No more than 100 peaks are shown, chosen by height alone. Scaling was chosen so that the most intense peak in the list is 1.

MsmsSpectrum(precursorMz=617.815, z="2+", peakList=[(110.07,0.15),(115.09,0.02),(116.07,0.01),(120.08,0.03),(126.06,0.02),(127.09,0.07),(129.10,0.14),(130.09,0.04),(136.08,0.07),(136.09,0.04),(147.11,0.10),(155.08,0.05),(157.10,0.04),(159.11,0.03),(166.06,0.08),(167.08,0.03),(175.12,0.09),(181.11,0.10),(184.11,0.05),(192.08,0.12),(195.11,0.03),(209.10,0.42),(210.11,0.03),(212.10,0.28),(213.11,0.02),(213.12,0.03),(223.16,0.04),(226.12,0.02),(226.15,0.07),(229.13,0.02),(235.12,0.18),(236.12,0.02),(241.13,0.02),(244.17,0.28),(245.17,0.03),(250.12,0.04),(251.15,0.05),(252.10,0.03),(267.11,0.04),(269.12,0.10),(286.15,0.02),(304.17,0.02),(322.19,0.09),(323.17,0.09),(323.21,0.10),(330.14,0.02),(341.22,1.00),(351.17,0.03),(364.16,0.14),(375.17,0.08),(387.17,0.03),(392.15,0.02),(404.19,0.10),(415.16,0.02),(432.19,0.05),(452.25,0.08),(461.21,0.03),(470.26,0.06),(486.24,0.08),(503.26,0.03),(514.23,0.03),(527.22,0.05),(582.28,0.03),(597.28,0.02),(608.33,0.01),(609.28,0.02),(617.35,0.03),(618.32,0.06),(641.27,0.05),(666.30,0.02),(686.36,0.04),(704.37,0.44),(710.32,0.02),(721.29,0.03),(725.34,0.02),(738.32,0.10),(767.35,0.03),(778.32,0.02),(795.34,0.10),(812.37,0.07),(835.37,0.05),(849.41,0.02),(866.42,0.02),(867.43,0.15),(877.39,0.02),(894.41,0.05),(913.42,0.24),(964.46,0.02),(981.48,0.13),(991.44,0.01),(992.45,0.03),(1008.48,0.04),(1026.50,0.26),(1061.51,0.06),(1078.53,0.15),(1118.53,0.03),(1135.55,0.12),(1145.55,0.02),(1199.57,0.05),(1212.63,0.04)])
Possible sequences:
1. VGPNYPHEPPK: 0.99
Modified residues: none
Elemental formula: C57H83N15O16
Calculated mass: 1233.6142 Da
Explained intensity: 60%
Cleavages seen: 9 of 10
Assignments: H immonium = 110.07, int(GP-CO) = 127.09, a2 = 129.10, y1-NH3 = 130.09, Y immonium = 136.08, y1 = 147.11, int(GP) = 155.08, b2 = 157.10, int(PN-CO) = 184.11, int(PP) = 195.11, int(PN) = 212.10, int(PN)+i = 213.11, a3 = 226.15, int(PH) = 235.12, int(PH)+i = 236.12, y2 = 244.17, y2+i = 245.17, int(HE) = 267.11, int(GPN) = 269.12, y3-H2O = 323.21, y3 = 341.22, b4-NH3 = 351.17, int(PHE) = 364.16, int(PNY) = 375.17, int(GPNY) = 432.19, y4-H2O = 452.25, int(PHEP) = 461.21, y4 = 470.26, b5-NH3 = 514.23, int(YPHE) = 527.22, int(PNYPH) = 609.28, y6-H2O = 686.36, y6 = 704.37, int(PNYPHE) = 738.32, a8 = 866.42, y7 = 867.43, b8 = 894.41, y8-NH3 = 964.46, y8 = 981.48, y9-NH3 = 1061.51, y9 = 1078.53, y10-NH3 = 1118.53, y10 = 1135.55

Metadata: Organisms in this study: Spodoptera frugiperda and Trichoplusia ni. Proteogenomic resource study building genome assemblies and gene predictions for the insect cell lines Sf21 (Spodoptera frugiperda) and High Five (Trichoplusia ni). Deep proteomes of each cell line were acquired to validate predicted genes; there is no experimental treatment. Digest: trypsin. These are deconvoluted peaks, so an ion of higher charge, the precursor included, can appear at its 1+ m/z.